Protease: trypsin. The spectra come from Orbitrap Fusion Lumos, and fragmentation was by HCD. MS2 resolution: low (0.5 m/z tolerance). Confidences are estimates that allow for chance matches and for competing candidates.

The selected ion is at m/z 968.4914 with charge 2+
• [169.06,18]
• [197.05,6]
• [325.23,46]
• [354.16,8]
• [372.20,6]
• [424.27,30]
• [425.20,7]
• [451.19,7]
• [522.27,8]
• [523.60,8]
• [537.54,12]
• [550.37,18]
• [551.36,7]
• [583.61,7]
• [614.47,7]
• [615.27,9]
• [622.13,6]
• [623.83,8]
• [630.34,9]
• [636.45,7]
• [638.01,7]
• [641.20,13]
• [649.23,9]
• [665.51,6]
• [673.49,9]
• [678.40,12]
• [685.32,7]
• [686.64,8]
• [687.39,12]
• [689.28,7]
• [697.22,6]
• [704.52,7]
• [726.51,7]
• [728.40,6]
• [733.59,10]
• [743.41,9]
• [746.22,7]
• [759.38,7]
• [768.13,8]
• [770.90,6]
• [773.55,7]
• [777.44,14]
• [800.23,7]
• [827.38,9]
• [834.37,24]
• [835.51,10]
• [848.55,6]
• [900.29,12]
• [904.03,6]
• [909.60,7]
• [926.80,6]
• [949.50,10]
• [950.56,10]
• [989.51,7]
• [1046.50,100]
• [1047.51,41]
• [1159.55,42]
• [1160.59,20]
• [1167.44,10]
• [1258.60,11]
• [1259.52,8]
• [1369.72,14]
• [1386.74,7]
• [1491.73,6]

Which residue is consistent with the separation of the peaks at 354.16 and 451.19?
Taking the difference yields 97.03, in agreement with proline (P), residue mass 97.05.

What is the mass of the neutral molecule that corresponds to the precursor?
1934.968 Da, which is the difference m/z − 1.00728 multiplied by 2.

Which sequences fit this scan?
[Gln->pyro-Glu]-QEIPVQVLPDFGPAEGEK
Assignment confidence: confident
Runners-up: none

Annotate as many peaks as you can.
354.16  b3
451.19  b4
522.27  a5
550.37  b5
551.36  b5 M+1
630.34  y6
678.40  b6
687.39  y7
743.41  y14(2+)
759.38  b7-H2O
777.44  b7
834.37  y8
835.51  y8 M+1
848.55  y16(2+)
904.03  y17-H2O(2+)
949.50  y9
1046.50  y10
1047.51  y10 M+1
1159.55  y11
1160.59  y11 M+1
1258.60  y12
1259.52  y12 M+1
1369.72  y13-NH3

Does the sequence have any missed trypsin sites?
Count: 0.

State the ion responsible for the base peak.
m/z 1046.50 is assigned as y10, that is, the last 10 residues (PDFGPAEGEK), charge 1+.

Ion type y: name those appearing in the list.
y6, y7, y8, y9, y10, y11, y12, y14 and y16.

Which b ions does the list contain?
b3, b4, b5, b6 and b7.